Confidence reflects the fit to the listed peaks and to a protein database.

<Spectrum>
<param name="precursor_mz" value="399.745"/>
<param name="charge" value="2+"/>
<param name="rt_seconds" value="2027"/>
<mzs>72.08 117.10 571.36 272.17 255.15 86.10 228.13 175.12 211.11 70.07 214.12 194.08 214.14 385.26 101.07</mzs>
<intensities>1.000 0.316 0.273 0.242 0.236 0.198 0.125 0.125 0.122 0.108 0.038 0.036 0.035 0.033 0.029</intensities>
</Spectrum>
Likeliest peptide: VQSVIPR, probability 98%
Modified residues: none | Matched intensity: 85% | Bond coverage: 4 of 6 | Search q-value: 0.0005 | Precursor neutral mass: 797.475 Da | Residues the ladder does not order: V1-Q2, S3-V4
Peaks accounted for: 72.08 is imm. V | 571.36 is y5+ | 272.17 is y2+ | 255.15 is y2-NH3+ | 86.10 is imm. L/I | 228.13 is b2+ | 175.12 is y1+ | 211.11 is b2-NH3+ | 70.07 is imm. P | 385.26 is y3+ | 101.07 is imm. Q

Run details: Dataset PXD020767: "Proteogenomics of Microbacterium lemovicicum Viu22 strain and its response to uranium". Sample source (organism): Microbacterium sp. LEw-1055. The sample: strain: Viu22. The protease here was trypsin. Spectra from Q Exactive HF.